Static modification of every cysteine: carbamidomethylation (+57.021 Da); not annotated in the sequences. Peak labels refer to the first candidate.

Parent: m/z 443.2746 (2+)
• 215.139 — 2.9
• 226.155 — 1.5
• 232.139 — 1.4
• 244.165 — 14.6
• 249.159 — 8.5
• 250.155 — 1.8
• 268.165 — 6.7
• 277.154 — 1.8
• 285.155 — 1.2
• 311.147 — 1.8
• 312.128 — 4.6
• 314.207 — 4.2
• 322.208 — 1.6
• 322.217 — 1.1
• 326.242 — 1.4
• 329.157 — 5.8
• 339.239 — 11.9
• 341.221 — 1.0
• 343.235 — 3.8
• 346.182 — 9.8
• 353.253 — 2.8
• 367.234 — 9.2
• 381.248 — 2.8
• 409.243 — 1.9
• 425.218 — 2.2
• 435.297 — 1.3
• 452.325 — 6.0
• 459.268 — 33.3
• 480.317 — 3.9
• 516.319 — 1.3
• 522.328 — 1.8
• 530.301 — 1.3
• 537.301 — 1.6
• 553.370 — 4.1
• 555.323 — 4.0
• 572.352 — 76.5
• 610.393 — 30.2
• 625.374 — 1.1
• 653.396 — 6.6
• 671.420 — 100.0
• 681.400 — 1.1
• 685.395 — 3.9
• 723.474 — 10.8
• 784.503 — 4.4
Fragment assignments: 215.139 [b2], 232.139 [y2], 285.155 [int. LNG], 314.207 [b3], 326.242 [int. LVL], 329.157 [y3-17], 346.182 [y3], 459.268 [y4], 555.323 [y5-17], 572.352 [y5], 671.420 [y6], 784.503 [y7]
Best match: TLVLLNGR (prob. 80%); TLVLINGR (prob. 10%)
The sequence fits with Ile and with Leu.
Precursor neutral mass: 884.535 Da
Probably mixed in: YLGPLVPK, charge 2, m/z 443.77; its peaks: 244.165 [y2], 277.154 [b2], 343.235 [y3], 553.370 [y5], 610.393 [y6], 723.474 [y7]

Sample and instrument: Species sampled: Caulobacter vibrioides NA1000. Sample details: strain: NA1000; material: whole cells. Protease: trypsin. Mass spectrometer: timsTOF Pro.